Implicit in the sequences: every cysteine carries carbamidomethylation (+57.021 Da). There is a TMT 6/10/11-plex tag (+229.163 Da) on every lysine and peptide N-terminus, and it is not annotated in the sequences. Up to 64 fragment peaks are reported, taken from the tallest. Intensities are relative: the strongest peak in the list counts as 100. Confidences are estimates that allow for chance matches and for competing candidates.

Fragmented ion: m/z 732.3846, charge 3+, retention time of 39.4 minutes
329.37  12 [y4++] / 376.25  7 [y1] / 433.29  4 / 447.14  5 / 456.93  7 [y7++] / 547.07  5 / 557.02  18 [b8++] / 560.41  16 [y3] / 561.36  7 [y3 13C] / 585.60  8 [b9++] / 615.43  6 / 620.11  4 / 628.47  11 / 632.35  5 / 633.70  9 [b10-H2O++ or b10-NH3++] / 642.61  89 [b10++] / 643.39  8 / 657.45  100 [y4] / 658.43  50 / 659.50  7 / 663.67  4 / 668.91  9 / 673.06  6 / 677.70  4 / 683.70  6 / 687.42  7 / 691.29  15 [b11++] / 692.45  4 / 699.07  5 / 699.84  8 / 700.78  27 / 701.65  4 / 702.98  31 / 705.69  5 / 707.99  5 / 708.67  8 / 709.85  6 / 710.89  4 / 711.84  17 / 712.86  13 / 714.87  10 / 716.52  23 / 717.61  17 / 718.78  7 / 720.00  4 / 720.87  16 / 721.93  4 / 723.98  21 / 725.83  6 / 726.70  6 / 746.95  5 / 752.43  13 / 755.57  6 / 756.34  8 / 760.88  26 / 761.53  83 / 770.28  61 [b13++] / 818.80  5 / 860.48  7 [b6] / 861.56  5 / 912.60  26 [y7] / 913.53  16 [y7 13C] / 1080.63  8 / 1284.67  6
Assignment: DLSISDHN[+0.9840]GNPSAPPSK - very likely, 90%
Calculated mass: 2194.1272 Da; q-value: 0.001; Protein's organism: Homo sapiens; Neutral mass: 2194.132 Da

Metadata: Taxonomy: Homo sapiens. Sample conditions: run type: fraction series; strain: Jurkat; material: cells; health: T-cell acute lymphoblastic leukemia cell line; time: 4 hours; tmt channels: vehicle (DMSO) x3, ALV1 1 µM, ALV2 1 µM; fraction: 3. enzyme=trypsin. Spectra were recorded on Orbitrap Fusion Lumos using CID fragmentation. The fragment scans are low resolution (about ±0.5 m/z).